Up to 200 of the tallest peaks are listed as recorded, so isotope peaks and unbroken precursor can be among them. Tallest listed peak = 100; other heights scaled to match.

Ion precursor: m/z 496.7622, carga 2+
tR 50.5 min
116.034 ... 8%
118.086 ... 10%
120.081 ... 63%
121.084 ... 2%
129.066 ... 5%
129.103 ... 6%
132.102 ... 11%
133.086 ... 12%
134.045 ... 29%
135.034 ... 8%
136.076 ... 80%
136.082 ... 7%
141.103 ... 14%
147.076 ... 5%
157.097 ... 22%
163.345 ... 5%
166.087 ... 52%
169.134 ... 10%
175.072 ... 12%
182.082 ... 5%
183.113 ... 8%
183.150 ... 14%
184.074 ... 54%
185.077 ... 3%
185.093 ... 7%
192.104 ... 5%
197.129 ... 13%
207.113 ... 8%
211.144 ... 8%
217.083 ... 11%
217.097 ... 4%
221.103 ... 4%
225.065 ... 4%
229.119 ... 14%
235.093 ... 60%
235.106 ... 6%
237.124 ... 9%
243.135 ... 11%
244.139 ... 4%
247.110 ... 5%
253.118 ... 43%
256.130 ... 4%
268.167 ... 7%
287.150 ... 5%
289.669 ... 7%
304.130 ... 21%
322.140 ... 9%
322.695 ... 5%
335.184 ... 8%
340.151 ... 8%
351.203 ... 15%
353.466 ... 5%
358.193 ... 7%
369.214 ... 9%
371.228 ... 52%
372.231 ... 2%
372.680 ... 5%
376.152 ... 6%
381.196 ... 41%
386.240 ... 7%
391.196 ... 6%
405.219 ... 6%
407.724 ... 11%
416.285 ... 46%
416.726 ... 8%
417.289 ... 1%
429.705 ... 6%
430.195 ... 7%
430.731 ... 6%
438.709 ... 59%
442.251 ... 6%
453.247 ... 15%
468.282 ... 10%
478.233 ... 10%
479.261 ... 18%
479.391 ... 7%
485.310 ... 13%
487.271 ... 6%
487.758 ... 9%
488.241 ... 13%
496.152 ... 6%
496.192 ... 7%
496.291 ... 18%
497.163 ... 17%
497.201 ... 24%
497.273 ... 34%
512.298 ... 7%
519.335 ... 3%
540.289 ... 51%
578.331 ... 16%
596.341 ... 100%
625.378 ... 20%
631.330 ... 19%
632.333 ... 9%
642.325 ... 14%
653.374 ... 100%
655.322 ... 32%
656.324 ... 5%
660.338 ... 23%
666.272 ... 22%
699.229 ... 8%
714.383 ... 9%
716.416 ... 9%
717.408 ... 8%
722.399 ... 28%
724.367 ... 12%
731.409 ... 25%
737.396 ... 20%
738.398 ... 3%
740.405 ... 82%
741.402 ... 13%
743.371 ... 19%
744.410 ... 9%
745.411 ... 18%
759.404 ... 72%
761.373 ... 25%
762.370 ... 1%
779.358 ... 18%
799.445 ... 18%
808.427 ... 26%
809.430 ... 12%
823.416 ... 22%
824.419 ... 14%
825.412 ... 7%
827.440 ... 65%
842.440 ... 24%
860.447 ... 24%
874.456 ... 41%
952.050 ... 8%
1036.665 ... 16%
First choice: SRQPALSSF
Confidence: low, 45%
Other possibilities: RPQSAISSF (low, 45%)
Another sequence also explains some of the peaks.
Neutral mass: 991.510 Da
Fragment matches for the first candidate: 653.374 b6 | 740.405 b7 | 827.440 b8 | 120.081 imm. F | 166.087 y1 | 540.289 b5 | 253.118 y2 | 722.399 b7-H2O | 625.378 a6 | 799.445 a8 | 453.247 y8++ | 741.402 b7 M+1 | 487.758 p-H2O++ | 369.214 int(PALS) | 322.140 y3-H2O | 340.151 y3 | 512.298 a5 | 405.219 b8-H2O++ | 235.106 y2-H2O | 121.084 imm. F M+1

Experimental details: The biological material was derived from Homo sapiens. Recorded for this sample: material: primary tumor tissue (colon); clinical group: colorectal adenocarcinoma; extract: HLA class I peptides (W6/32 immunoprecipitation). Undigested sample; no protease applied. Mass spectrometer used: Orbitrap Ascend.